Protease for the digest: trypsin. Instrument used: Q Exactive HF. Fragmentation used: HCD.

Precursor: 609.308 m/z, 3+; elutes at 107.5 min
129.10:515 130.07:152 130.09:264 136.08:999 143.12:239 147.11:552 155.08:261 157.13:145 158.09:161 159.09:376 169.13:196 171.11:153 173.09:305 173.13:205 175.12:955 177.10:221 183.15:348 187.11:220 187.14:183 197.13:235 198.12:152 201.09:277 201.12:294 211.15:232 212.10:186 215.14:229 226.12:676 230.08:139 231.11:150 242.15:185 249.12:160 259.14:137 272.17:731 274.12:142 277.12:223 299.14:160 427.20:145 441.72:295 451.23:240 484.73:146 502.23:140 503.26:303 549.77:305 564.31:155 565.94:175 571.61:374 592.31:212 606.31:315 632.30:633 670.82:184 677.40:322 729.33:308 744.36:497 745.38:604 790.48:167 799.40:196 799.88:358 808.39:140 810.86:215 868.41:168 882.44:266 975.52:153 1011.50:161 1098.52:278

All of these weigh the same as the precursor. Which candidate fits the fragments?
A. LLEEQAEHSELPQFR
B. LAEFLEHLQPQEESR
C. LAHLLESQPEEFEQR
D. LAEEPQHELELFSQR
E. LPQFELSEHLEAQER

E
Match counts for b and y ions: 1 for A, 1 for B, 2 for C, 1 for D and 14 for E.

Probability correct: 99%
Fragment assignments: 175.12 = y1 | 632.30 = y5 | 745.38 = y6 | 744.36 = y12++ | 571.61 = y14+++ | 799.88 = y13-NH3++ | 183.15 = a2 | 606.31 = y10++ | 549.77 = y9++ | 503.26 = y4 | 441.72 = y7++ | 1098.52 = y9 | 882.44 = y7 | 451.23 = internal HLEA | 211.15 = b2 | 799.40 = y13-H2O++ | 670.82 = y11++ | 158.09 = y1-NH3 | 1011.50 = y8 | 502.23 = internal PQFE | 808.39 = y13++